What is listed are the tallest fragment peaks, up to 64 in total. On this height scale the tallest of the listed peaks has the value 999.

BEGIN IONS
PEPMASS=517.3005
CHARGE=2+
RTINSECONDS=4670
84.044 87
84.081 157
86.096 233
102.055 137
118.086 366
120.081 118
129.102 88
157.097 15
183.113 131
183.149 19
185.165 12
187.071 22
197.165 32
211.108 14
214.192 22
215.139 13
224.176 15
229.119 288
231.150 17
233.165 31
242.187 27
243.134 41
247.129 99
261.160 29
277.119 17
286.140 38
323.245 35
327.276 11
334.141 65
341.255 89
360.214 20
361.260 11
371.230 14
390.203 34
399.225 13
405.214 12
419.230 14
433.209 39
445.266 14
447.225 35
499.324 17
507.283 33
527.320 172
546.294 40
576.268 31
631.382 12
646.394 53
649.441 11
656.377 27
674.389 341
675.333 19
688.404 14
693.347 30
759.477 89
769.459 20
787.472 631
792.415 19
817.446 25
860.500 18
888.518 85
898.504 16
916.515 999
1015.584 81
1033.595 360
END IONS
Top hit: KLVGEFLEV
Certainty: almost certain, 99%
Molecular formula: C49H80N10O14 | Theoretical neutral mass: 1032.5855 Da | Mass error: +0.9 ppm | Source protein: Lysine--tRNA ligase (KARS1, Q15046) | Species: Homo sapiens | Measured neutral mass: 1032.586 Da
Annotated peaks:
84.044 → immonium E-H2O
84.081 → immonium K-NH3
86.096 → immonium L/I
102.055 → immonium E
118.086 → y1
120.081 → immonium F
129.102 → int(VG-CO)
157.097 → int(VG)
187.071 → int(GE)
214.192 → a2
215.139 → int(LE-CO)
224.176 → b2-H2O
229.119 → y2-H2O
233.165 → int(FL-CO)
242.187 → b2
243.134 → int(LE)
247.129 → y2
261.160 → int(FL)
277.119 → int(EF)
286.140 → int(VGE)
323.245 → b3-H2O
334.141 → int(GEF)
341.255 → b3
360.214 → y3
390.203 → int(EFL)
399.225 → int(LVGE)
433.209 → int(VGEF)
447.225 → int(GEFL)
499.324 → a5
507.283 → y4
527.320 → b5
646.394 → a6
656.377 → b6-H2O
674.389 → b6
675.333 → y6-H2O
693.347 → y6
759.477 → a7
769.459 → b7-H2O
787.472 → b7
792.415 → y7
888.518 → a8
898.504 → b8-H2O
916.515 → b8
1033.595 → precursor

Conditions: The sample is from Homo sapiens. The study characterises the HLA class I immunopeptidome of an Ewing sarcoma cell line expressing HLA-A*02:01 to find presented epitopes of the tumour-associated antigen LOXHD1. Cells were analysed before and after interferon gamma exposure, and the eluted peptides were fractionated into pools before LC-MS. Recorded for this sample: run type: fraction series; strain: SK-N-MC expressing HLA-A*02:01; material: cells; health: Ewing sarcoma; treatment: untreated; extract: HLA class I peptides (bb7.2 immunoprecipitation); fraction: 9. Digestion enzyme: none used. The instrument in this experiment was Orbitrap Fusion.